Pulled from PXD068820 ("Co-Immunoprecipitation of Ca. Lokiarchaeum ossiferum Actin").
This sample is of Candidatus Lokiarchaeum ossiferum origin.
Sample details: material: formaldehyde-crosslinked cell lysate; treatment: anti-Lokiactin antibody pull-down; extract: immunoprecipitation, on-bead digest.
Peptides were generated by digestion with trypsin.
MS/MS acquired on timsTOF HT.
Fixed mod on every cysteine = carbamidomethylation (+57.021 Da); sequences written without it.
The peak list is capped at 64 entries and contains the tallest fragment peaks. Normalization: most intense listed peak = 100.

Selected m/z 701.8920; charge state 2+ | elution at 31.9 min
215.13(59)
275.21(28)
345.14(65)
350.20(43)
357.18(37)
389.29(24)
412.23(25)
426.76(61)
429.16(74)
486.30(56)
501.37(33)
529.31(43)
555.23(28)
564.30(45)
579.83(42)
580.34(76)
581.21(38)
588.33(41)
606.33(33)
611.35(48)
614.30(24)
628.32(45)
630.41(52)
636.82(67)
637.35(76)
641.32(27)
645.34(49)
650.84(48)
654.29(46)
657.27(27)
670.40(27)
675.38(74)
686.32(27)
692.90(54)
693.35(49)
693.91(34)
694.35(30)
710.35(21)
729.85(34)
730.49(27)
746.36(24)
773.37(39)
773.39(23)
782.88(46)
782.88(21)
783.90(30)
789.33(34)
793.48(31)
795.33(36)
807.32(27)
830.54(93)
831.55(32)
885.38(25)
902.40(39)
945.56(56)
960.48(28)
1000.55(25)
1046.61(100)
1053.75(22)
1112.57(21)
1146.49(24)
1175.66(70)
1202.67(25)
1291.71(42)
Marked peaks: y2+ = 275.21; internal-NET = 345.14; b3+ = 357.18; y4+ = 501.37; b5-H2O+ = 555.23; y10++ = 588.33; y5+ = 630.41; y11++ = 645.34; b6-NH3+ = 657.27; prec-H2O++ = 692.90; b7+ = 773.37; y7+ = 830.54; b8-NH3+ = 885.38; b8+ = 902.40; y8+ = 945.56; y9+ = 1046.61; y10+ = 1175.66
Best hit: LNETDTVEIIKK
Confidence in the match: 0.99
Could also be: -
Modifications: none
Molecular formula: C61H107N15O22
Calculated mass: 1401.7715 Da
Cleavages seen: 8 of 11
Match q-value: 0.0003
Residues the ladder does not order: T6-V7